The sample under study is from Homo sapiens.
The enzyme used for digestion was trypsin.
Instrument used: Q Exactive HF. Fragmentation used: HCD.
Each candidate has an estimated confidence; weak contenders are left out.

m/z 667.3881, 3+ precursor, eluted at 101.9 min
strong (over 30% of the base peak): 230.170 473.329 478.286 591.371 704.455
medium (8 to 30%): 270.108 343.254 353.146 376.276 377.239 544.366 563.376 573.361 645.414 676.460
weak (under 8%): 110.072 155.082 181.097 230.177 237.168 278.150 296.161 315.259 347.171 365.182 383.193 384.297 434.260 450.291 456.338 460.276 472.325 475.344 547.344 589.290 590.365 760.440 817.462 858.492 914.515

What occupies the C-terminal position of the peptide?
The residue is lysine (K).

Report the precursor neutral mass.
That works out to 1999.142 Da: (m/z − 1.00728) × 3.

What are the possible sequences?
[TMT6plex]-FTLLPPTSPGDTAPK[TMT6plex]
Match confidence: 0.99

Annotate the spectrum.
{"y1": 376.276, "y2": 473.329, "y2++": 237.168, "y3": 544.366, "y4": 645.414, "y5": 760.440, "y6": 817.462, "y7": 914.515, "b1": 377.239, "b2": 478.286, "b3": 591.371, "b4": 704.455, "b2-H2O": 460.276, "b3-H2O": 573.361, "a2": 450.291, "a3": 563.376, "a4": 676.460, "int(PG)": 155.082, "int(PGD)": 270.108, "int(PPT-H2O)": 278.150, "int(PPT)": 296.161, "int(PPTS)": 383.193, "whole tag": 230.170}

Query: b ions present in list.
b1, b2, b3 and b4.

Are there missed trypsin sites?
None present.